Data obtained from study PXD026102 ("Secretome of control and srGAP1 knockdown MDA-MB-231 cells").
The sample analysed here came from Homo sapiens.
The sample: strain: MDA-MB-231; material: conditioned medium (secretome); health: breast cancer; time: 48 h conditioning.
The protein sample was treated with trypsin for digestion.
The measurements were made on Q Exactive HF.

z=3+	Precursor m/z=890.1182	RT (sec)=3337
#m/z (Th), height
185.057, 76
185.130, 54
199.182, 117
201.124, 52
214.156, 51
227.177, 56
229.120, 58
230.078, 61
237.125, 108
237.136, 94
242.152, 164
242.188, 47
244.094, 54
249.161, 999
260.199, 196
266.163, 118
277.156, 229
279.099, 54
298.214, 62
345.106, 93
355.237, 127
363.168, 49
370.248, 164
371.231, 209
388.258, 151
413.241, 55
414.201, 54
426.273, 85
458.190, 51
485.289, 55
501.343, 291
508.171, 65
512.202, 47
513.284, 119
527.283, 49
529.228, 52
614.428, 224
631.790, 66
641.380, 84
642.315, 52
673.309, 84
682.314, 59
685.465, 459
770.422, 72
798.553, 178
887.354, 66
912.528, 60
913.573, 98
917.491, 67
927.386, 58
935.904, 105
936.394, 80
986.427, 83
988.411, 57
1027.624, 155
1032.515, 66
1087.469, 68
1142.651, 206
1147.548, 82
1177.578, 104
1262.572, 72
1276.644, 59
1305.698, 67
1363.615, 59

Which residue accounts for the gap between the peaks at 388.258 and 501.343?
The residue matching the gap of 113.085 is leucine or isoleucine (L/I), residue mass 113.084.

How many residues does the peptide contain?
The peptide is 22 residues long.

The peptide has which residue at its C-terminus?
Lysine (K)

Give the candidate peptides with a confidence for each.
#1 YIVHKEFDDDTYDNDIALLQLK: 99%

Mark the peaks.
260.199 y2
388.258 y3
501.343 y4
614.428 y5
685.465 y6
798.553 y7
913.573 y8
1027.624 y9
1142.651 y10
1305.698 y11
277.156 b2
513.284 b4
641.380 b5
770.422 b6
917.491 b7
1032.515 b8
1147.548 b9
1262.572 b10
631.790 b10^2+
1363.615 b11
682.314 b11^2+
935.904 b15^2+
242.188 y2-H2O
370.248 y3-H2O
371.231 y3-NH3
673.309 b11-H2O^2+
927.386 b15-NH3^2+
249.161 a2
485.289 a4
185.130 int IA
199.182 int LL-CO
201.124 int DI-CO
214.156 int LQ-CO
227.177 int LL
229.120 int DI
230.078 int DN
237.136 int VH
242.152 int LQ
266.163 int HK
279.099 int YD
298.214 int IAL
345.106 int DND
355.237 int LLQ
413.241 int DIAL
414.201 int NDIA
426.273 int ALLQ
458.190 int DNDI
508.171 int YDND

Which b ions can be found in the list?
b2, b4, b5, b6, b7, b8, b9, b10, b11 and b15.